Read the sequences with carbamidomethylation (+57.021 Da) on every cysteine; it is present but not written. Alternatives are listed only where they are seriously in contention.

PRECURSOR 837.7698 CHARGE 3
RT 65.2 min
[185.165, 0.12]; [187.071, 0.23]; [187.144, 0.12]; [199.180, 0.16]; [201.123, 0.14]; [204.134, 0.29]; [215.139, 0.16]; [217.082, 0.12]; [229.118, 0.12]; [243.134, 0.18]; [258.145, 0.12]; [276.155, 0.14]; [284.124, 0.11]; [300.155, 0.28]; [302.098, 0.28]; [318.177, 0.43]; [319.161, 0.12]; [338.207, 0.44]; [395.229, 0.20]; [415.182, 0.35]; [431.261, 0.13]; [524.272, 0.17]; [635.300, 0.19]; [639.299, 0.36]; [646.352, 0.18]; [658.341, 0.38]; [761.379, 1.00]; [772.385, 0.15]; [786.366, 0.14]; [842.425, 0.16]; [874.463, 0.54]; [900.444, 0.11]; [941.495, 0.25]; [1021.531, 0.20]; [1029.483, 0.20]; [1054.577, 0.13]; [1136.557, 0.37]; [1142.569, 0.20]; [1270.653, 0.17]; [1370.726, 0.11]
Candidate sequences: {"KDLDLEQVISEVLEQNPDAVEK": "90%"}
Molecular formula: C108H179N27O41
Calculated mass: 2510.2752 Da
Precursor mass error: +4.9 ppm
Matched intensity: 30%
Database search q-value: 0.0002
Precursor neutral mass: 2510.288 Da
Residues the ladder does not order: K1-Q7, S10-E11, P17-V20, E21-K22
Fragment ions:
- y(2), 276.155
- y(6), 658.341
- y(7), 772.385
- y(8), 900.444
- y(9), 1029.483
- y(10), 1142.569
- b(7), 842.425
- b(8), 941.495
- b(9), 1054.577
- b(11), 1270.653
- y(2)-H2O, 258.145
- internal-PDA, 284.124
- internal-AVE, 300.155
- internal-DAVE, 415.182

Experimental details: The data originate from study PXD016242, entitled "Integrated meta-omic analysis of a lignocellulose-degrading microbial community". Sample conditions: organism: SEM1b microbial consortium (Ruminiclostridium thermocellum, Coprothermobacter proteolyticus, Methanothermobacter thermautotrophicus and others); material: cells from culture; medium: spruce cellulose medium; time: 23 h. Enzyme used for proteolysis: trypsin. Spectra were acquired by HCD fragmentation; the instrument was Q Exactive.